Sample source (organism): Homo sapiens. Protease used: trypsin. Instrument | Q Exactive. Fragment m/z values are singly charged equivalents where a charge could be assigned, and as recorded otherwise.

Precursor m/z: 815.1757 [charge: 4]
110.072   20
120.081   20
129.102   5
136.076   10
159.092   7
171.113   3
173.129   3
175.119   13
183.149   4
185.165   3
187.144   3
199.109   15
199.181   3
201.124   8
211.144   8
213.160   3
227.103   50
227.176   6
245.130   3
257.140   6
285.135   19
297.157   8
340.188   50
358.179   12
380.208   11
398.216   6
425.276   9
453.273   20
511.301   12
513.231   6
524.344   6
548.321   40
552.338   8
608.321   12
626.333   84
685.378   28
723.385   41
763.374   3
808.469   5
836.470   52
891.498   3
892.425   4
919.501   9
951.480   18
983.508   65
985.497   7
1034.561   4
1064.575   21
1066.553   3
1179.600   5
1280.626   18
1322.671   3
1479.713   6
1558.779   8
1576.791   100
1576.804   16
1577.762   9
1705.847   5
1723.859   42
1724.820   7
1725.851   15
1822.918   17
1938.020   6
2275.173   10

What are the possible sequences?
1. HFLLDPLM[+15.9949]PELLVFPAQTDLHEHPLYR (0.99)

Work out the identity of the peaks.
ion	m/z
y13	1576.791
b5	626.333
b8	983.508
b7	836.470
internal PEL	340.188
internal PE	227.103
y14	1723.859
b6	723.385
y4	548.321
y5	685.378
y8	1064.575
imm. H	110.072
internal PELL	453.273
imm. F	120.081
b2	285.135
y10	1280.626
y7	951.480
y15	1822.918
internal PE-CO	199.109
y1	175.119
internal PLM[+15.9949]	358.179
b4	511.301
y15+++	608.321
b3-H2O	380.208
y19	2275.173
imm. Y	136.076
b8-CH4SO	919.501
internal PL	211.144
y13-H2O	1558.779
internal PAQ	297.157
internal PELLV	552.338
internal PAQTD	513.231
internal LL	227.176
a2	257.140
b3	398.216
y12	1479.713
y9	1179.600
y14-H2O	1705.847
a7	808.469
internal PL-CO	183.149
b11	1322.671
internal LV-CO	185.165
internal LL-CO	199.181
internal LV	213.160
internal FP	245.130